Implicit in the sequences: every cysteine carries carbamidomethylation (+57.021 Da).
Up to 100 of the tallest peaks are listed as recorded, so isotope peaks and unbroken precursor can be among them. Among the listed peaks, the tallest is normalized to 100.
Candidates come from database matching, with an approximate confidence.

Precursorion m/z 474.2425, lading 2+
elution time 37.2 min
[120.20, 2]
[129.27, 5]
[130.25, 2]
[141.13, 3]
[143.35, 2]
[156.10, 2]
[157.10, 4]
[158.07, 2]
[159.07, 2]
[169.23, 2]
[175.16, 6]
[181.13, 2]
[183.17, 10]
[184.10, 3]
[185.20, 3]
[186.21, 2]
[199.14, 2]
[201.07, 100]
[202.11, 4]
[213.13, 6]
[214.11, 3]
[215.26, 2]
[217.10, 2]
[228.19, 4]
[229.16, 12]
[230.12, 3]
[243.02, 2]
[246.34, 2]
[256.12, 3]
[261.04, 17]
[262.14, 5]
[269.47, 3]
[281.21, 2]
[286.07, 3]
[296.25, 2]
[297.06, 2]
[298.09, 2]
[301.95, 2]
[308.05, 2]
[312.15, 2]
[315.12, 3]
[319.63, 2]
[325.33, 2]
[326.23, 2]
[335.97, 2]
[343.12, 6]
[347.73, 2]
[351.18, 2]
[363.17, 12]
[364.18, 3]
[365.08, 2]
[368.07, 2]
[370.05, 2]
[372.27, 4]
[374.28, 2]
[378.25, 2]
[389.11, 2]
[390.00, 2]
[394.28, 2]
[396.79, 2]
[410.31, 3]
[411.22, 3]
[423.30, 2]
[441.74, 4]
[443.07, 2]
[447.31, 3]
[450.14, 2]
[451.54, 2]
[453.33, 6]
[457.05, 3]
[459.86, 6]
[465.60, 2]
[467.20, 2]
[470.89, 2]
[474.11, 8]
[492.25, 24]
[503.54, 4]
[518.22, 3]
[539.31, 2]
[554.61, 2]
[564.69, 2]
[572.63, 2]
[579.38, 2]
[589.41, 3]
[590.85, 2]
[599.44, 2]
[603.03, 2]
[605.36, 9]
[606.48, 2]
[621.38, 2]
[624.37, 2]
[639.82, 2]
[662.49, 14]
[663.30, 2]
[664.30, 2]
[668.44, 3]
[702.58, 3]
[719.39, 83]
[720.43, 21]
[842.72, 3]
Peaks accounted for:
m/z 175.16: y1
m/z 363.17: y3
m/z 492.25: y4
m/z 605.36: y5
m/z 662.49: y6
m/z 719.39: y7
m/z 229.16: b2
m/z 286.07: b3
m/z 343.12: b4
m/z 157.10: y1-H2O
m/z 201.07: a2
m/z 364.18: y3 13C
m/z 606.48: y5 13C
m/z 663.30: y6 13C
m/z 720.43: y7 13C
ID: DLGGLESTR
Reliability: 0.99
Other candidates: none in contention
Modified residues: none
Calculated mass: 946.4720 Da
Mass error: -1.6 ppm
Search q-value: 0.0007

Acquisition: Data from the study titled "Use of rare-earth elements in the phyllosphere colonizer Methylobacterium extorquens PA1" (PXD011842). Source species: Methylorubrum extorquens PA1. Experimental condition: strain: PA1; material: bacterial cells; setting: in planta (Arabidopsis thaliana phyllosphere). Digestion protease: trypsin. Run on Orbitrap Fusion, fragmented with HCD. Fragment m/z values are accurate only to about 0.5.